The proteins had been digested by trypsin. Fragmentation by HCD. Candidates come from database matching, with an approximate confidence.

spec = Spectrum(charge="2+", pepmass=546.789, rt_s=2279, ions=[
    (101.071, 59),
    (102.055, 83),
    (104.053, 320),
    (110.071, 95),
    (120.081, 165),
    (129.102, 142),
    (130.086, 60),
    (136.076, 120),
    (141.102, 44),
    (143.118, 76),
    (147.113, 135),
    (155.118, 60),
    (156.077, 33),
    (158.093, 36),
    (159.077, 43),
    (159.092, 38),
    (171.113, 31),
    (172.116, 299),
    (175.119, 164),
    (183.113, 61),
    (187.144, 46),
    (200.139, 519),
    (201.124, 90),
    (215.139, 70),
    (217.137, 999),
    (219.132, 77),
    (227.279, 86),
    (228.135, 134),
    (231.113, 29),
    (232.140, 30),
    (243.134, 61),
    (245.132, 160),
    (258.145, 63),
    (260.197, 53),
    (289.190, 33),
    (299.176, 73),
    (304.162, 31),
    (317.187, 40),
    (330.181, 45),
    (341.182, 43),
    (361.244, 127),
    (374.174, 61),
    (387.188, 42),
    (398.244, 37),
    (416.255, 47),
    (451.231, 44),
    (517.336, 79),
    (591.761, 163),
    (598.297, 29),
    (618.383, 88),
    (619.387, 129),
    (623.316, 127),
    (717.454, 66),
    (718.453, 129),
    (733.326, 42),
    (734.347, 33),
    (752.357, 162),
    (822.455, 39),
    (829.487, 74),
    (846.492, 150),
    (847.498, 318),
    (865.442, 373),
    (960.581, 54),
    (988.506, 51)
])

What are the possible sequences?
1. NIIETAFER (confidence 99%)

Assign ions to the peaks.
102.06 Imm-E | 120.08 Imm-F | 158.09 y1-NH3 | 175.12 y1 | 200.14 a2 | 228.14 b2 | 304.16 y2 | 451.23 y3 | 623.32 y5 | 734.35 y6-H2O | 752.36 y6 | 865.44 y7

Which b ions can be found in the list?
b2.